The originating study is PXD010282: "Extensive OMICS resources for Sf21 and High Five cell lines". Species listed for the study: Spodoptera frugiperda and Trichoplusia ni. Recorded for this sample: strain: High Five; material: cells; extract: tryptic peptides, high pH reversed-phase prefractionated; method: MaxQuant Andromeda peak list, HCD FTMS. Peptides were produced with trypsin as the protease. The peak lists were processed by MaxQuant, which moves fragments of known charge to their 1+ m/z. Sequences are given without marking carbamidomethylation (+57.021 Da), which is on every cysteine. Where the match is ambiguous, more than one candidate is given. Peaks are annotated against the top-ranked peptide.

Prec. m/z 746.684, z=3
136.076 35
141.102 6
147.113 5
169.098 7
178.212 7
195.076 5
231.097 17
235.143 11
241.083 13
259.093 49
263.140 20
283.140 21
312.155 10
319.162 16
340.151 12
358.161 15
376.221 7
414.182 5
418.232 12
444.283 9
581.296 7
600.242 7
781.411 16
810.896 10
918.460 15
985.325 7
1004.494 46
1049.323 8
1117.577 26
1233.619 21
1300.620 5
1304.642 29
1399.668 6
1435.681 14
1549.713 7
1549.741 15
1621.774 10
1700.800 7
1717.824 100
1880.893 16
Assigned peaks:
147.113: y(1) +K
319.162: y(3) +GD
418.232: y(4) +V
581.296: y(5) +Y
781.411: y(7) +SL
918.460: y(8) +H
1233.619: y(11) +DLS
1304.642: y(12) +A
1435.681: y(13) +M
1549.741: y(14) +N
810.896: y(15)^2 +A
1717.824: y(16) +P
1880.893: y(17) +Y
259.093: b(2) +EE
358.161: b(3) +V
1700.800: y(16)-NH3
241.083: b(2)-H2O
340.151: b(3)-H2O
231.097: a(2)
141.102: int PA-CO
169.098: int PA
235.143: int VY-CO
263.140: int VY
283.140: int PAN
376.221: int LYV
414.182: int PANM
600.242: int PANMAD
136.076: imm(Y)
Candidate: EEVYPANMADLSHSLYVGDK (0.99)
Molecular formula: C98H148N24O34S; Matched intensity: 78%; Cleavages seen: 14 of 19; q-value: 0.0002; Neutral mass: 2237.030 Da; Residues the ladder does not order: D10-S12, S14-L15, G18-D19